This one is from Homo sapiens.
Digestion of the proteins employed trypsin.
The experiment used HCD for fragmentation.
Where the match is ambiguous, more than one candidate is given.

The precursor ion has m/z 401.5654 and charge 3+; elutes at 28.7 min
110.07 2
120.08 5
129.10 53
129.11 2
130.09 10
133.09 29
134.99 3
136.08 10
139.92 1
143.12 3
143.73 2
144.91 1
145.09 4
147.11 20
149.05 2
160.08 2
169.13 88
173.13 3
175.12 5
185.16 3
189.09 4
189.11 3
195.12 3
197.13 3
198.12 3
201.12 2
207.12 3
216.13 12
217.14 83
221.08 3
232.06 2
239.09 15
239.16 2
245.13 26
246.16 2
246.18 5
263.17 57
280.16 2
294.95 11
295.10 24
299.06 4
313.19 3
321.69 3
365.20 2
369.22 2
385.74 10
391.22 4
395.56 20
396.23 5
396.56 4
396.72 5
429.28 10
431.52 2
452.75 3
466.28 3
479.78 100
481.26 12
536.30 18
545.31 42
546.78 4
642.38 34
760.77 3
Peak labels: 147.11 y1; 246.18 y2; 173.13 y3²⁺; 642.38 y6; 321.69 y6²⁺; 385.74 y7²⁺; 479.78 y9²⁺; 545.31 y10²⁺; 245.13 b2; 129.10 y1-H2O; 130.09 y1-NH3; 536.30 y10-H2O²⁺; 217.14 a2; 395.56 p-H2O³⁺; 189.09 internal TS; 198.12 internal SK-H2O; 216.13 internal SK; 313.19 internal SKP
Possible identities:
1) LMTSKPAEVVK [99%]
Formula: C53H95N13O16S | Calculated mass: 1201.6740 Da | Error: +0.3 ppm | Matched intensity: 56% | Order not fixed by the main ion series: T3-S4, P6-E8